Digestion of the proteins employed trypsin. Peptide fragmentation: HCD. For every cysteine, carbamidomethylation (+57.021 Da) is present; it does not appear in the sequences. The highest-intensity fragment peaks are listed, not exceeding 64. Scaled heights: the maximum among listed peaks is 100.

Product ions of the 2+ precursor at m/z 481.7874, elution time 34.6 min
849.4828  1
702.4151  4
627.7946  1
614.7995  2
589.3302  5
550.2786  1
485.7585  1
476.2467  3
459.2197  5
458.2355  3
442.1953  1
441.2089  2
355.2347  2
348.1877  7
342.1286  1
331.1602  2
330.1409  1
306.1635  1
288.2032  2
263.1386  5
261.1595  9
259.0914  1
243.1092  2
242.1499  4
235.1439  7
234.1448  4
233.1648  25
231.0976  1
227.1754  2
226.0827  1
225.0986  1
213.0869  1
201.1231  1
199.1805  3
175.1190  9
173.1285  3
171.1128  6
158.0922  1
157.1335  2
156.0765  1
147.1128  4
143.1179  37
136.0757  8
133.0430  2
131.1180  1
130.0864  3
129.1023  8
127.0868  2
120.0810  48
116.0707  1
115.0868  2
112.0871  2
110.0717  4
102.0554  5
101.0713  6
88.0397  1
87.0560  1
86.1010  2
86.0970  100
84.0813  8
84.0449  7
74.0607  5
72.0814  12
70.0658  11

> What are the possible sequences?
LFLLQNSK
Chance of being right: 99%

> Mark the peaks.
imm. L/I (86.0970) | imm. F (120.0810) | a2 (233.1648) | b2 (261.1595) | imm. K-NH3 (84.0813) | y1-H2O (129.1023) | y3 (348.1877) | imm. Q-NH3 (84.0449) | imm. Q (101.0713) | y4-NH3 (459.2197) | y5 (589.3302) | y1 (147.1128) | y6 (702.4151) | y2 (234.1448) | int LQ (242.1499) | y4 (476.2467) | int LL-CO (199.1805) | y1-NH3 (130.0864) | y4-H2O (458.2355) | int QN (243.1092) | y3-NH3 (331.1602) | int LL (227.1754) | int LLQ (355.2347) | y7 (849.4828) | imm. N (87.0560) | int QNS (330.1409)

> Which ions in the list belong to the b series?
b2.